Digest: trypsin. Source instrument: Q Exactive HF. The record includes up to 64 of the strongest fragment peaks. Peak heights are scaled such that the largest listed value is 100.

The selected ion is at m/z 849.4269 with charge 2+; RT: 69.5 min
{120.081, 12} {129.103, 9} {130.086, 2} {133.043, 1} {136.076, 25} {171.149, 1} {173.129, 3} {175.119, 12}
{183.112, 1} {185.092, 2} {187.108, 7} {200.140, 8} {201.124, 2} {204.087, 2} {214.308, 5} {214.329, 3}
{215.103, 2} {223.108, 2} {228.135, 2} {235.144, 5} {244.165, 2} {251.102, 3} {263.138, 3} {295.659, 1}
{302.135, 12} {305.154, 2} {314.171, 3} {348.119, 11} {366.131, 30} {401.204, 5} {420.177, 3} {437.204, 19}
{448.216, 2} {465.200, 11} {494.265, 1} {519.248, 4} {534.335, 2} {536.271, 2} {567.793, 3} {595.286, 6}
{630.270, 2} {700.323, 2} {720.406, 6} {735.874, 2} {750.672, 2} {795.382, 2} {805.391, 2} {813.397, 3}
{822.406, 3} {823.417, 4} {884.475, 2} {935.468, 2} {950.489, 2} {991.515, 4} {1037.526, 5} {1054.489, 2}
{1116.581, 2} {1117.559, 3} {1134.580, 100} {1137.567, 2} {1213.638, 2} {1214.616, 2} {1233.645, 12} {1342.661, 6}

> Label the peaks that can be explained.
m/z 175.12: y1 +R
m/z 534.34: y4 +VIF
m/z 720.41: y6 +GE
m/z 950.49: y8 +TE
m/z 1037.53: y9 +S
m/z 1134.58: y10 +P
m/z 567.79: y10²⁺
m/z 1233.65: y11 +V
m/z 251.10: b2 +YS
m/z 366.13: b3 +D
m/z 465.20: b4 +V
m/z 1117.56: y10-NH3
m/z 348.12: b3-H2O
m/z 223.11: a2
m/z 437.20: a4
m/z 185.09: internal-PS
m/z 187.11: internal-DV-CO
m/z 215.10: internal-DV
m/z 302.14: internal-SDV
m/z 314.17: internal-DVV
m/z 401.20: internal-SDVV
m/z 120.08: immonium F
m/z 136.08: immonium Y

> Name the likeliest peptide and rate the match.
  YSDVVPSTEGEVIFR [secure]

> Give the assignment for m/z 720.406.
The peak at m/z 720.406 is y6: the last 6 residues (GEVIFR), charge 1+.